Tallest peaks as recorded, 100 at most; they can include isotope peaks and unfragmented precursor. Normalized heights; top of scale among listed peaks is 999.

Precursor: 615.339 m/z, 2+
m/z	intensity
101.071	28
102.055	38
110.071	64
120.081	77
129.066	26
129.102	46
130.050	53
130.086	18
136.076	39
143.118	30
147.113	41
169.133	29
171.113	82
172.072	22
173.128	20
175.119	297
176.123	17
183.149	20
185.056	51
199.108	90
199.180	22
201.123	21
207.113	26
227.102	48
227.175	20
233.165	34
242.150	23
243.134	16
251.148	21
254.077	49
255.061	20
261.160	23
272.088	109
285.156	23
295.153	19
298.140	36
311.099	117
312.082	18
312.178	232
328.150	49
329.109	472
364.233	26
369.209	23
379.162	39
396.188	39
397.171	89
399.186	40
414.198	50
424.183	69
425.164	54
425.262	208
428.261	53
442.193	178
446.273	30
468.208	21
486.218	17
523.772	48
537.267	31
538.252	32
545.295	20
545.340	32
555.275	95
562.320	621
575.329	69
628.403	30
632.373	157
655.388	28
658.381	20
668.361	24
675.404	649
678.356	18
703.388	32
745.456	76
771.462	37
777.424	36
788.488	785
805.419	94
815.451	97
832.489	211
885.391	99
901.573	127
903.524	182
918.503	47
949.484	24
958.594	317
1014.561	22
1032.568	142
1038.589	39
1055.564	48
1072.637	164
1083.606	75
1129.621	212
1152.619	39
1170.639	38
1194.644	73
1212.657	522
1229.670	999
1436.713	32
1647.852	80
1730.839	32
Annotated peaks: 175.119 y1 | 312.178 y2 | 425.262 y3 | 562.320 y4 | 675.404 y5 | 788.488 y6 | 901.573 y7 | 958.594 y8 | 1072.637 y9 | 272.088 b2 | 329.109 b3 | 442.193 b4 | 555.275 b5 | 668.361 b6 | 805.419 b7 | 918.503 b8 | 1055.564 b9 | 295.153 y2-NH3 | 545.295 y4-NH3 | 658.381 y5-NH3 | 771.462 y6-NH3 | 254.077 b2-H2O | 255.061 b2-NH3 | 311.099 b3-H2O | 312.082 b3-NH3 | 424.183 b4-H2O | 425.164 b4-NH3 | 537.267 b5-H2O | 538.252 b5-NH3 | 130.050 a1 | 414.198 a4 | 777.424 a7 | 1229.670 parent | 143.118 internal GL-CO | 171.113 internal GL | 172.072 internal NG | 199.180 internal LL-CO | 227.175 internal LL | 251.148 internal LH | 285.156 internal NGL | 364.233 internal LLH | 110.071 imm H | 176.123 y1 isotope
Candidate peptides:
- (+42.01)-DNGLLLHIHR [toss-up]
Measured neutral mass: 1228.663 Da

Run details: The sample analysed here came from Nicotiana benthamiana. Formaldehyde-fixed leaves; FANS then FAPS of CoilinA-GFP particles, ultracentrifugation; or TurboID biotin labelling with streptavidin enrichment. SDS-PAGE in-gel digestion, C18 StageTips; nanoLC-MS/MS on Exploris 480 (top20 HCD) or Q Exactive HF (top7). Experimental condition: material: leaf nuclear fractions and isolated Cajal bodies; extract: fluorescence-activated sorted nuclei and particles, crosslink reversed; method: label-free, Orbitrap Exploris 480, top20 HCD; pooled peak list. Digestion enzyme: trypsin. Processing: isotope clusters collapsed and converted to charge 1; other peaks left as measured.